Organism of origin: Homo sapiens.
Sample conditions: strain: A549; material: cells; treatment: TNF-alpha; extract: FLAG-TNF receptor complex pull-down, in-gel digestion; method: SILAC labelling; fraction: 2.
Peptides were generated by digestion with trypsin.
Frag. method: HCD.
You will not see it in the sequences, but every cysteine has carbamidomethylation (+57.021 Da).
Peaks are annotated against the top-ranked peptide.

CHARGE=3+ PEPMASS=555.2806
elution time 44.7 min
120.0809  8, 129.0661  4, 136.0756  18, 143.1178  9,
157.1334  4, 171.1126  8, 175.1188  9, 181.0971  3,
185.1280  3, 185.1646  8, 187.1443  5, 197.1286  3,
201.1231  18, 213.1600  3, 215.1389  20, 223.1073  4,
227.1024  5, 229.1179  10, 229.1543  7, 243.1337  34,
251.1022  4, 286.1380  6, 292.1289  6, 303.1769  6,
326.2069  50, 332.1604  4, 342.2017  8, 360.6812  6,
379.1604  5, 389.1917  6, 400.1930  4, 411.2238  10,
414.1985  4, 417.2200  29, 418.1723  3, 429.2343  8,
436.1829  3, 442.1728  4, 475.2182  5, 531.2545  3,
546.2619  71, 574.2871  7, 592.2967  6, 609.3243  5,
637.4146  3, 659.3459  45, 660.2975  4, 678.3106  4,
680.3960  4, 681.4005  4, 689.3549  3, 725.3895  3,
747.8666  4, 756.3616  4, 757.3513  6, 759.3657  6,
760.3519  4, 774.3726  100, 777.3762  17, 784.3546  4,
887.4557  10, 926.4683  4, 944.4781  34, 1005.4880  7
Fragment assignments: 175.12 y1 +R; 303.18 y2 +Q; 417.22 y3 +N; 546.26 y4 +E; 659.35 y5 +I; 774.37 y6 +D; 887.46 y7 +L; 944.48 y8 +G; 243.13 b2 +LE; 342.20 b3 +V; 429.23 b4 +S; 592.30 b5 +Y; 777.38 b7 +QG; 1005.49 b9 +LD; 400.19 y3-NH3; 756.36 y6-H2O; 757.35 y6-NH3; 926.47 y8-H2O; 411.22 b4-H2O; 574.29 b5-H2O; 759.37 b7-H2O; 760.35 b7-NH3; 215.14 a2; 143.12 internal-GL-CO; 171.11 internal-GL; 201.12 internal-EV-CO; 223.11 internal-SY-CO; 229.12 internal-EV; 251.10 internal-SY; 286.14 internal-GLD; 292.13 internal-YQ; 379.16 internal-SYQ; 414.20 internal-QGLD; 436.18 internal-SYQG; 136.08 Imm-Y
Interpretation: LEVSYQGLDIENQR
P(correct): 0.99
Alternative assignments: none
Calculated mass: 1662.8213 Da; Mass error: -0.8 ppm; Share of listed intensity explained: 76%; Bonds covered: 12 of 13; Source protein: Girdin (CCDC88A, Q3V6T2); Residues: 754-767; Neutral mass: 1662.820 Da; Stretches of unproven order: L1-E2